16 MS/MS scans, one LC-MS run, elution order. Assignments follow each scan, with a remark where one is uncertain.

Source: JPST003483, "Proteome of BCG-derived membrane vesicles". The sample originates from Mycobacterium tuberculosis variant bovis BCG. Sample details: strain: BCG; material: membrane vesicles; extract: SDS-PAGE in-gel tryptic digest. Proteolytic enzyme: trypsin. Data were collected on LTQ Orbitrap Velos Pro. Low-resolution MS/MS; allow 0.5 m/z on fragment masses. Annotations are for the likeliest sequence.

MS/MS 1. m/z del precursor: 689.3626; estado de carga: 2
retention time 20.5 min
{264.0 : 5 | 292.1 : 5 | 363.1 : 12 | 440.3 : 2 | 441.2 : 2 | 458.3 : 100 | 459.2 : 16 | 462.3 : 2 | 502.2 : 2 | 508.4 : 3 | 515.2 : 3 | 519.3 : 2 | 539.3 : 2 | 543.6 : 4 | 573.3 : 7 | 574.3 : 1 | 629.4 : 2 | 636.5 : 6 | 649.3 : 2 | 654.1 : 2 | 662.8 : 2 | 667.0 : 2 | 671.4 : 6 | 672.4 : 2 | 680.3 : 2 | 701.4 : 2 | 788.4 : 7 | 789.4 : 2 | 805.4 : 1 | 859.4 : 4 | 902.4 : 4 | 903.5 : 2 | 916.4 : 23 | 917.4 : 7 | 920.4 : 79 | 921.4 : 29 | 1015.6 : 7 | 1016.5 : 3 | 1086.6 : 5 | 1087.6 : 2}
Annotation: 264.0 (a2), 292.1 (b2), 363.1 (b3), 441.2 (y4-17), 458.3 (y4), 459.2 (y4 isotope), 462.3 (b4), 508.4 (y10^2), 573.3 (y5), 574.3 (y5 isotope), 649.3 (a7), 680.3 (p-18^2), 805.4 (b8), 859.4 (y8), 902.4 (b9-18), 916.4 (y9), 917.4 (y9 isotope), 920.4 (b9), 921.4 (b9 isotope), 1015.6 (y10), 1016.5 (y10 isotope), 1086.6 (y11)
Ranked matches:
1) (cam)-AYAVGASKDPSVR | 0.65

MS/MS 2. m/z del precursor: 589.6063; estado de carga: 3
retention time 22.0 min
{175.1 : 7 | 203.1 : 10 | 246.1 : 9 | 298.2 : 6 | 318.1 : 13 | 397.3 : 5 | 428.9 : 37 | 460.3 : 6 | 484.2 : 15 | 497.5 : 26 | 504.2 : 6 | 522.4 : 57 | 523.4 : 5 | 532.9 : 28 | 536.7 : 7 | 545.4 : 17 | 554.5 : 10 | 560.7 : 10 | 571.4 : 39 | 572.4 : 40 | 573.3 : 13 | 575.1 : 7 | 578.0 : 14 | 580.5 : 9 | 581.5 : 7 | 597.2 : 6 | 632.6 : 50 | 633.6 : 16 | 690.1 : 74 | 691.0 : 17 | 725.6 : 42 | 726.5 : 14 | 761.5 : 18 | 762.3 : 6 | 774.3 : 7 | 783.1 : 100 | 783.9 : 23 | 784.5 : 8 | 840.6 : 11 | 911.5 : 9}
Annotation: 203.1 (b2), 246.1 (y2), 318.1 (b3), 428.9 (y7^2), 460.3 (y12^3), 484.2 (y13^3), 497.5 (y8^2), 504.2 (b5), 522.4 (y14^3), 532.9 (y9^2), 560.7 (y15^3), 575.1 (b6), 597.2 (y10^2), 632.6 (y11^2), 690.1 (y12^2), 725.6 (y13^2), 761.5 (b14^2), 774.3 (b8), 783.1 (y14^2), 840.6 (y15^2), 911.5 (b9)
Ranked matches:
1) SDDADAQAHPDRLEAR | 0.99

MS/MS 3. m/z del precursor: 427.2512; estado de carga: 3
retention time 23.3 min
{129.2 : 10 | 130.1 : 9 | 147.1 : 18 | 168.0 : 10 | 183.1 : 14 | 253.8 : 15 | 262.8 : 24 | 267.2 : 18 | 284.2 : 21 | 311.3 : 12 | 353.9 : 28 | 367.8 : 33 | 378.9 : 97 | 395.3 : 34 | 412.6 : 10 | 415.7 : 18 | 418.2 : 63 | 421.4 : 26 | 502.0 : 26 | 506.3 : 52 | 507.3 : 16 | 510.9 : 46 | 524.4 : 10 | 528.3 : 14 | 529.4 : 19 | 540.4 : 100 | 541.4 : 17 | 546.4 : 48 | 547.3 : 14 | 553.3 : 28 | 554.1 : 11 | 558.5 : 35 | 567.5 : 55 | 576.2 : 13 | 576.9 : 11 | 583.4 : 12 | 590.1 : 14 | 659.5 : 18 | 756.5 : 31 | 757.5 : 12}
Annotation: 129.2 (y1-18), 147.1 (y1), 168.0 (b2-18), 262.8 (b5^2), 267.2 (b3-18), 311.3 (b6^2), 367.8 (b7^2), 378.9 (y7^2), 395.3 (b4-18), 418.2 (y4), 421.4 (p-18^3), 502.0 (b10-18^2), 506.3 (b5-18), 510.9 (b10^2), 524.4 (b5), 528.3 (y5-18), 529.4 (y5-17), 546.4 (y5), 547.3 (y5 isotope), 558.5 (b11-18^2), 567.5 (b11^2), 659.5 (y6), 756.5 (y7), 757.5 (y7 isotope)
Ranked matches:
1) QGVKE(-h2o)PLQTGIK | 0.80

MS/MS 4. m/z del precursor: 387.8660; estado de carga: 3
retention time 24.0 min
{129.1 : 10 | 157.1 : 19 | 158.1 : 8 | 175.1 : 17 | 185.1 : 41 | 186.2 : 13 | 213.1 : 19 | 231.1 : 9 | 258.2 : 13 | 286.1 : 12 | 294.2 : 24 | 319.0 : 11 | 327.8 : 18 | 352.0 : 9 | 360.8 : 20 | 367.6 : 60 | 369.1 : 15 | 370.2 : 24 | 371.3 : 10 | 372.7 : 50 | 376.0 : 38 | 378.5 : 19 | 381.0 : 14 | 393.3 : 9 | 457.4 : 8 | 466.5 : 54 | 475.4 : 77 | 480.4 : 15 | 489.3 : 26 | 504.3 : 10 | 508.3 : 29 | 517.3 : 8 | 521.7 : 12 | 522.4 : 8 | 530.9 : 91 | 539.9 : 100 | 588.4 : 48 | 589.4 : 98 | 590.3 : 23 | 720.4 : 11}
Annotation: 129.1 (y1-18), 185.1 (a2), 213.1 (b2), 294.2 (y2), 327.8 (b6^2), 360.8 (y6^2), 393.3 (y3), 475.4 (y8^2), 508.3 (y4 or b9^2), 539.9 (y9^2), 720.4 (y6)
Ranked matches:
1) T(-h2o)EKTPDDVFK | 0.35
2) TEKT(-h2o)PDDVFK | 0.35
3) TE(-h2o)KTPDDVFK | 0.15
Too few site-determining ions to place the modification firmly.

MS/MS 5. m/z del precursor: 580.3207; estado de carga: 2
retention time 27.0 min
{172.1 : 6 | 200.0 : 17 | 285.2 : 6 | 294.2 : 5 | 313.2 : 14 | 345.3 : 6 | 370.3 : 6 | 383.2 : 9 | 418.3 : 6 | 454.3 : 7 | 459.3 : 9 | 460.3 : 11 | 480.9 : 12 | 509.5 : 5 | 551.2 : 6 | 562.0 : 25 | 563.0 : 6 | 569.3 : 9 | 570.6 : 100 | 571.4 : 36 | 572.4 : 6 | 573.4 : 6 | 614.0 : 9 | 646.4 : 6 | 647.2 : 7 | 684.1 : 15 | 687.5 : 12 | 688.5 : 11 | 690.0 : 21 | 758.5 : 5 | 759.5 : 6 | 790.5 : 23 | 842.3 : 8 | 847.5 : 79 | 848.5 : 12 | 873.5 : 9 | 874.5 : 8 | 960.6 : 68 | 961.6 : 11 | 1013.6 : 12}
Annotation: 172.1 (a2), 200.0 (b2), 285.2 (a3), 313.2 (b3), 370.3 (b4), 418.3 (y4), 480.9 (y10^2), 646.4 (y6), 790.5 (y8), 847.5 (y9), 848.5 (y9 isotope), 960.6 (y10), 961.6 (y10 isotope), 1013.6 (b11)
Ranked matches:
1) (cam)-AALGGSDISAIK | 0.55

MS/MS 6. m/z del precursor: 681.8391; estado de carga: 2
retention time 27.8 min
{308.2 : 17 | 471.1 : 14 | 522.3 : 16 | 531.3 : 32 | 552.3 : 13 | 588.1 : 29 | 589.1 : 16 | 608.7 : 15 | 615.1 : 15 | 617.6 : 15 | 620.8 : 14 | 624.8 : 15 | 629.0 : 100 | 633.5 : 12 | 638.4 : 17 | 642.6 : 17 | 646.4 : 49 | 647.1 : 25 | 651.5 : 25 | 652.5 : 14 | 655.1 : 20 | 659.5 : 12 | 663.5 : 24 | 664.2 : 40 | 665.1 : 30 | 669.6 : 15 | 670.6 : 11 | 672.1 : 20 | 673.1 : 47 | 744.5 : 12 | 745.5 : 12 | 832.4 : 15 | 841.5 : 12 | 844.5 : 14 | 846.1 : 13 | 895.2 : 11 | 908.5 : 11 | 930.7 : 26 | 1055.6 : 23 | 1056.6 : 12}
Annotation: 531.3 (y4), 633.5 (y10^2), 646.4 (y5), 673.1 (p-18^2), 832.4 (b7), 908.5 (y7)
Ranked matches:
1) PNDQYVDLRDK | 0.99

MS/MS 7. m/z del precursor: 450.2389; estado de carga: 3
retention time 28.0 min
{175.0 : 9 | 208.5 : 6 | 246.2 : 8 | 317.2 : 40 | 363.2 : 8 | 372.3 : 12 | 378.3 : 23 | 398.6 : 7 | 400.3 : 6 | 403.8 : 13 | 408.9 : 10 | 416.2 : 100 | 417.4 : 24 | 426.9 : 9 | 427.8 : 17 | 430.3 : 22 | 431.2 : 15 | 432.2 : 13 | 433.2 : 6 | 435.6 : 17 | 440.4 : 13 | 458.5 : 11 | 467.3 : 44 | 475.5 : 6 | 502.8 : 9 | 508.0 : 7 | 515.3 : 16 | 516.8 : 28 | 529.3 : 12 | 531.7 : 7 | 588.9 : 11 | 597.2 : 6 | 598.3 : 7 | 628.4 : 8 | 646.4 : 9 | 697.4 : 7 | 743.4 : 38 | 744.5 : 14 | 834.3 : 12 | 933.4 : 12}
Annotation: 175.0 (y1), 208.5 (y4^2), 246.2 (y2), 317.2 (y3), 400.3 (b4), 408.9 (b7-18^2), 416.2 (y4), 417.4 (y4 isotope), 467.3 (b8^2), 475.5 (y8^2), 515.3 (y5), 516.8 (b9^2), 531.7 (y9^2), 588.9 (y10^2), 834.3 (b7), 933.4 (b8)
Ranked matches:
1) N(deam)GNLRDYVVAAR | 0.95

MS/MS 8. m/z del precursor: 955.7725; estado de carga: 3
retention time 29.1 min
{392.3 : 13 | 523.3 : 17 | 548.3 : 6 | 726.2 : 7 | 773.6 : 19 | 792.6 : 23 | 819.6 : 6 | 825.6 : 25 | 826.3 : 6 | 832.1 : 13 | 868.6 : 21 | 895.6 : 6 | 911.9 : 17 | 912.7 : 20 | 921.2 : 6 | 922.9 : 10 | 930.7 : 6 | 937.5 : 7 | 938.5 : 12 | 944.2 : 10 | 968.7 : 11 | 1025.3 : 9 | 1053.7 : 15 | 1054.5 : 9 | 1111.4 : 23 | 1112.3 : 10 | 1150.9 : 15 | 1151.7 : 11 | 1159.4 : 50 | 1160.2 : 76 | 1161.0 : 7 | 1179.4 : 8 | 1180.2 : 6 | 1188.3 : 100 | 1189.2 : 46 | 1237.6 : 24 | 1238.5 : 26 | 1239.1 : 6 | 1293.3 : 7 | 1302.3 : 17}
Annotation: 392.3 (b3), 548.3 (b5), 726.2 (y13^2), 792.6 (y22^3), 825.6 (y23^3), 832.1 (y15^2), 868.6 (y24^3), 911.9 (y16^2), 922.9 (y25^3), 930.7 (b9), 968.7 (y17^2), 1025.3 (y18^2), 1053.7 (y19^2), 1111.4 (y20^2), 1159.4 (y21^2), 1188.3 (y22^2), 1237.6 (y23^2), 1302.3 (y24^2)
Ranked matches:
1) VYEVGPN(deam)GIIC(cam)PDEPADRPVDHESAQ | 0.80

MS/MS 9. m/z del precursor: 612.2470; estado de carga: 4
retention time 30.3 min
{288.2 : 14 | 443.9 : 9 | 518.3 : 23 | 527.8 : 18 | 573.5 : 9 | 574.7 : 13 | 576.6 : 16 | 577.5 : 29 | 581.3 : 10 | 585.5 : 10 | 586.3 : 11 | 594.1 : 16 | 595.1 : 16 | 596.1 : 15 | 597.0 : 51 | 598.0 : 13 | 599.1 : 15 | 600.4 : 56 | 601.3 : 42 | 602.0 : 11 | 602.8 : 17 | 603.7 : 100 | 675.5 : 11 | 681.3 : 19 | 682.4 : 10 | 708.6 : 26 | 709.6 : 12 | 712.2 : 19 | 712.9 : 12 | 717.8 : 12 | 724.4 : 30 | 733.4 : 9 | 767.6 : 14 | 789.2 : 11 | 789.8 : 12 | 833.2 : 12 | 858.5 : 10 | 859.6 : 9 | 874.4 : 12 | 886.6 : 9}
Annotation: no assignments
Ranked matches: unidentified

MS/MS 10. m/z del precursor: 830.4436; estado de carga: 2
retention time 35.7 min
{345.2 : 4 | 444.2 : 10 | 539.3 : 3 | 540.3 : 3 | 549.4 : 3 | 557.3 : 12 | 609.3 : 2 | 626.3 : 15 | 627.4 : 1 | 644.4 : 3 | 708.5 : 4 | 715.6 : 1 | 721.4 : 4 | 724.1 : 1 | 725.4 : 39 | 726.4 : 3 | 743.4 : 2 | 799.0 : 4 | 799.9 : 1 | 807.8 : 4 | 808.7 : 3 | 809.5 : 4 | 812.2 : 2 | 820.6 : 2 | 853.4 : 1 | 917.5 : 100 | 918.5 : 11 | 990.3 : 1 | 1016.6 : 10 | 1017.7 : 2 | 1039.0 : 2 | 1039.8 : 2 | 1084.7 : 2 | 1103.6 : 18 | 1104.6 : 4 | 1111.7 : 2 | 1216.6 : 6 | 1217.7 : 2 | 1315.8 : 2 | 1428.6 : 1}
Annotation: 444.2 (b4), 539.3 (b5-18), 540.3 (b5-17), 549.4 (y5), 557.3 (b5), 626.3 (b6-18), 644.4 (b6), 721.4 (y7), 725.4 (b7-18), 743.4 (b7), 820.6 (y8), 917.5 (y9), 918.5 (y9 isotope), 1016.6 (y10), 1017.7 (y10 isotope), 1103.6 (y11), 1104.6 (y11 isotope), 1111.7 (b11), 1216.6 (y12), 1217.7 (y12 isotope)
Ranked matches:
1) (cam)-TGEVLSVPVGDGFLGR | 0.55
2) TGE(cam)VLSVPVGDGFLGR | 0.10
Too few site-determining ions to place the modification firmly.

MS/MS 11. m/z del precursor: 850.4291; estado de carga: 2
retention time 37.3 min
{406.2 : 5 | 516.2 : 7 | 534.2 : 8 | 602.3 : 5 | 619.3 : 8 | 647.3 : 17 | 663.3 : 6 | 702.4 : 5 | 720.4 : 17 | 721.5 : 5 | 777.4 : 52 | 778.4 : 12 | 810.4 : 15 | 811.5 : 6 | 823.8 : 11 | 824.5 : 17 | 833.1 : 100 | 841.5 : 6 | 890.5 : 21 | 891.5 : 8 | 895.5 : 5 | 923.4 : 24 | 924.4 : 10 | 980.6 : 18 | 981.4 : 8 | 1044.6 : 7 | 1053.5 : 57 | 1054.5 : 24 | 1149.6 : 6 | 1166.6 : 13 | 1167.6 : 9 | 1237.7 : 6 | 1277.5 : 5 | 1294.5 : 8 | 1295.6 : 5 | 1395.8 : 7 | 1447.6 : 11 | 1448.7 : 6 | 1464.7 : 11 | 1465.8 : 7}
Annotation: 406.2 (y4), 516.2 (b5-18), 534.2 (b5), 619.3 (a6), 647.3 (b6), 663.3 (y6), 702.4 (y7-18), 720.4 (y7), 721.5 (y7 isotope), 777.4 (y8), 778.4 (y8 isotope), 810.4 (b7), 811.5 (b7 isotope), 841.5 (p-18^2), 890.5 (y9), 891.5 (y9 isotope), 895.5 (a8), 923.4 (b8), 924.4 (b8 isotope), 980.6 (b9), 981.4 (b9 isotope), 1053.5 (y10), 1054.5 (y10 isotope), 1149.6 (y11-17), 1166.6 (y11), 1167.6 (y11 isotope), 1237.7 (y12), 1277.5 (b12-17), 1294.5 (b12), 1295.6 (b12 isotope), 1395.8 (b13), 1464.7 (b14-18), 1465.8 (b14-18 isotope)
Ranked matches:
1) M(diox)GIEAIYLGGWATSAK | 0.80

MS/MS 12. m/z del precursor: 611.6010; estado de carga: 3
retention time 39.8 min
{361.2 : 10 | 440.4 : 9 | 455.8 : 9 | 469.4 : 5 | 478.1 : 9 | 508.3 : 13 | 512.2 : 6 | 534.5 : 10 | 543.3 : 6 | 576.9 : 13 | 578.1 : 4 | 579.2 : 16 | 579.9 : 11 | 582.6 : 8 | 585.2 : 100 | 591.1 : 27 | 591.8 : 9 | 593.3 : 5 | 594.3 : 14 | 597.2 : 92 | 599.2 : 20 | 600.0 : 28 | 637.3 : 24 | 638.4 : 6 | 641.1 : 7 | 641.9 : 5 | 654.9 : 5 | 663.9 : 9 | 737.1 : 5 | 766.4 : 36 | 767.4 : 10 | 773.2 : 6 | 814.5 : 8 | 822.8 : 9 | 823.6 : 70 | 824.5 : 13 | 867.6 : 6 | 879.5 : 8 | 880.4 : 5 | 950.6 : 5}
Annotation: 361.2 (y3), 440.4 (y7^2), 478.1 (b9^2), 508.3 (y4), 534.5 (b10^2), 599.2 (b11^2), 637.3 (y5), 638.4 (y5 isotope), 766.4 (y6), 767.4 (y6 isotope), 822.8 (y14^2), 879.5 (y7), 880.4 (y7 isotope), 950.6 (y8)
Ranked matches:
1) TSTNELALAIEEFGER, carrying an iron(III) ion in place of three protons (+52.911 Da) at an undetermined site | 0.40

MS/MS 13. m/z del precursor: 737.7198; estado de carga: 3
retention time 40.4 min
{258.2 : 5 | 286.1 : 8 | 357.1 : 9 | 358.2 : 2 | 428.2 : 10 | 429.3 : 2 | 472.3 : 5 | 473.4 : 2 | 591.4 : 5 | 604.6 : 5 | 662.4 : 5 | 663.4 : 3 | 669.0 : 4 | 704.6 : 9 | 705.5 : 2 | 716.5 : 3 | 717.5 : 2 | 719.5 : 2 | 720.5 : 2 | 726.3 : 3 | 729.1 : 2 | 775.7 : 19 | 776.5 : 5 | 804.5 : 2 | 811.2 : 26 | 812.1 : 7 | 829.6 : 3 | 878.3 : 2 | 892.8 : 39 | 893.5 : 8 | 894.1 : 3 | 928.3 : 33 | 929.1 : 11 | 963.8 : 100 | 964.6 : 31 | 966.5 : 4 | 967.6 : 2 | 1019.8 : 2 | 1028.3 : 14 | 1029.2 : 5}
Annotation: 258.2 (a2), 286.1 (b2), 357.1 (b3), 358.2 (b3 isotope), 428.2 (b4), 429.3 (b4 isotope), 472.3 (y4), 473.4 (y4 isotope), 591.4 (b5), 604.6 (y11^2), 662.4 (b6), 669.0 (y12^2), 704.6 (y13^2), 716.5 (y6), 717.5 (y6 isotope), 775.7 (y15^2), 804.5 (b8), 811.2 (y16^2), 829.6 (y7), 892.8 (y17^2), 928.3 (y18^2), 963.8 (y19^2), 966.5 (y8), 967.6 (y8 isotope), 1028.3 (y20^2)
Ranked matches:
1) (cam)-VEAAYAAAAEGALHLEDILAR | 0.80

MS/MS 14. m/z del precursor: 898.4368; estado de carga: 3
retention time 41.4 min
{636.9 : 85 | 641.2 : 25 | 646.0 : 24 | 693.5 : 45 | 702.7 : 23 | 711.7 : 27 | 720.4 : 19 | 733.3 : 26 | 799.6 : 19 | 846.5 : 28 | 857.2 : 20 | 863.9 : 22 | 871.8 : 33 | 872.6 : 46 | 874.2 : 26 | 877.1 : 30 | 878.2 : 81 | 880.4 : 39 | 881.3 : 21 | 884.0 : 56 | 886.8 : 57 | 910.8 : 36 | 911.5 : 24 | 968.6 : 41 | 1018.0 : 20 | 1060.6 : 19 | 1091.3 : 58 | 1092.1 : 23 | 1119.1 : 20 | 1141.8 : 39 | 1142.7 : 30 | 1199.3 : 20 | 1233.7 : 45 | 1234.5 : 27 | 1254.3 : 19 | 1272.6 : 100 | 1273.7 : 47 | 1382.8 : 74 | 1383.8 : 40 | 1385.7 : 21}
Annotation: 636.9 (y11^2), 646.0 (b12-18^2), 693.5 (y12^2), 711.7 (b13^2), 733.3 (y6), 846.5 (y7), 884.0 (y16^2), 1060.6 (y9), 1091.3 (y19^2), 1141.8 (y20^2), 1233.7 (y22^2), 1272.6 (y11), 1273.7 (y11 isotope), 1385.7 (y12)
Ranked matches:
1) QVALTFVDPQGVLPDDVLQETLSR plus an iron(III) ion in place of three protons (+52.911 Da), site not determined | 0.40

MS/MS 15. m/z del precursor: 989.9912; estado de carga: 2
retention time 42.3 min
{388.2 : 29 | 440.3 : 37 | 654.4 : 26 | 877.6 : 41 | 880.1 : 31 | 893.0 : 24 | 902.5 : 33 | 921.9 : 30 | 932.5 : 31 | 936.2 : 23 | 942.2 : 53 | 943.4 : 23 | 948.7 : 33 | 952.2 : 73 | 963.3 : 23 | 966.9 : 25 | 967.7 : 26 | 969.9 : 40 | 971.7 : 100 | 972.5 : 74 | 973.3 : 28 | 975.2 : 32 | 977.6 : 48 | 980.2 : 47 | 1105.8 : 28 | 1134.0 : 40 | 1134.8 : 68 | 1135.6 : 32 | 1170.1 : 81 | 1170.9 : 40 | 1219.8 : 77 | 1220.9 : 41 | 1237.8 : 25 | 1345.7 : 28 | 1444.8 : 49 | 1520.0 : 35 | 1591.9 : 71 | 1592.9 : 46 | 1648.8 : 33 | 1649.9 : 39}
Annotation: 388.2 (y5), 877.6 (y9), 902.5 (b9), 1345.7 (b13), 1444.8 (b14), 1591.9 (b15), 1592.9 (b15 isotope), 1648.8 (b16), 1649.9 (b16 isotope)
Ranked matches:
1) VGYAPTLAESLDQVFGPGTG | 0.90

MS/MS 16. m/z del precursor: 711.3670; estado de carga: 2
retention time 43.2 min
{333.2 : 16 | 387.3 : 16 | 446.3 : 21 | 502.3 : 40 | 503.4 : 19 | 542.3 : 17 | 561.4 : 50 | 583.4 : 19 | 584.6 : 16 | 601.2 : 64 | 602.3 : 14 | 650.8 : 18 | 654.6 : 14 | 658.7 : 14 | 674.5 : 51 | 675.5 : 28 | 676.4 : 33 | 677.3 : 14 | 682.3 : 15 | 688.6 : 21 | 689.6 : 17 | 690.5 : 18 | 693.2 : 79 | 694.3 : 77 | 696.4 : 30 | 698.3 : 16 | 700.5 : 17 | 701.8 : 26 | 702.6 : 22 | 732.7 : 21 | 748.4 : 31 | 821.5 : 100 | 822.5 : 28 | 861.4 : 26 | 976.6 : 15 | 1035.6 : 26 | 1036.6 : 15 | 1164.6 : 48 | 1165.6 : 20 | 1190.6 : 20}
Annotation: 333.2 (y3), 387.3 (b3), 446.3 (y4), 502.3 (b4), 561.4 (y5), 601.2 (b5), 602.3 (b5 isotope), 674.5 (y6), 675.5 (y6 isotope), 702.6 (p-18^2), 748.4 (b6), 821.5 (y7), 822.5 (y7 isotope), 861.4 (b7), 976.6 (b8), 1035.6 (y9), 1036.6 (y9 isotope), 1164.6 (y10), 1165.6 (y10 isotope), 1190.6 (b10)
Ranked matches:
1) (cam)-SLEDVFLDLTGR | 0.75